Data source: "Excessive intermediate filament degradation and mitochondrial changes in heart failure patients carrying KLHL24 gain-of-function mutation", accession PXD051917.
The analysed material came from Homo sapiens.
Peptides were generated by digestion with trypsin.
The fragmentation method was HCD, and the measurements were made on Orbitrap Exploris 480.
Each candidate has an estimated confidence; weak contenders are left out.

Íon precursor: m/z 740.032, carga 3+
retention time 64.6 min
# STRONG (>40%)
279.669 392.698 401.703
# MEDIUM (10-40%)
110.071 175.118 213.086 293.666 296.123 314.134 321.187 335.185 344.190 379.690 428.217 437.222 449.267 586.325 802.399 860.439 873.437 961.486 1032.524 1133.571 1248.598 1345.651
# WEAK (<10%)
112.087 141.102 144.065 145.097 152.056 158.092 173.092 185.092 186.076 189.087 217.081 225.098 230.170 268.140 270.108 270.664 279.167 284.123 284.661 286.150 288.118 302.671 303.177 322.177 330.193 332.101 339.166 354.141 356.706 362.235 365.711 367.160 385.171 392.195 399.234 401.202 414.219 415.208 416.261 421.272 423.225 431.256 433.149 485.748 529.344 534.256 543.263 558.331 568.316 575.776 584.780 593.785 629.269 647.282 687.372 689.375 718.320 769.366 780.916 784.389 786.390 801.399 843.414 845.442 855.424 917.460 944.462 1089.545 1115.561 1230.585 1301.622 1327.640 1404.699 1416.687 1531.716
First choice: (tmtpro)-GSHTDAPDTATGNC(cam)LLQR
Estimated confidence: 0.99
Other candidates: nothing close
Modified residues: a TMTpro tag on the N-terminus and carbamidomethylation on C14
Explained intensity: 83%
Backbone bonds with an ion: 16 of 17
From protein: Rabankyrin-5 (ANKFY1, Q9P2R3)
Location: 447-464
Observed mass: 2217.074 Da
Stretches of unproven order: G12-N13
Fragment matches:
110.071 → immonium H
112.087 → immonium R-NH3
145.097 → int. TA-CO
158.092 → y1-NH3
173.092 → int. TA
175.118 → y1
185.092 → int. PD-CO
189.087 → int. TD-CO
213.086 → int. PD
217.081 → int. TD
225.098 → int. SH
270.108 → int. TDA-H2O
284.123 → int. DAP
284.661 → b3-H2O++
286.150 → y2-NH3
288.118 → int. TDA
293.666 → b3++
296.123 → int. PDT-H2O
303.177 → y2
314.134 → int. PDT
332.101 → int. GNC(cam)
335.185 → b4-H2O++
344.190 → b4++
354.141 → int. HTD
362.235 → b1
385.171 → int. TDAP
392.698 → b5-H2O++
399.234 → y3-NH3
401.703 → b5++
416.261 → y3
421.272 → a2
428.217 → b6-H2O++
431.256 → b2-H2O
433.149 → int. TGNC(cam)
437.222 → b6++
449.267 → b2
485.748 → b7++
529.344 → y4
534.256 → b8-H2O++
543.263 → b8++
558.331 → a3
568.316 → b3-H2O
584.780 → b9-H2O++
586.325 → b3
593.785 → b9++
687.372 → b4
689.375 → y5
784.389 → b5-H2O
786.390 → y6-NH3
802.399 → b5
843.414 → y7-NH3
845.442 → a6
855.424 → b6-H2O
860.439 → y7
873.437 → b6
944.462 → y8-NH3
961.486 → y8
1032.524 → y9
1115.561 → y10-H2O
1133.571 → y10
1230.585 → y11-H2O
1248.598 → y11
1327.640 → y12-H2O
1345.651 → y12
1416.687 → y13
1531.716 → y14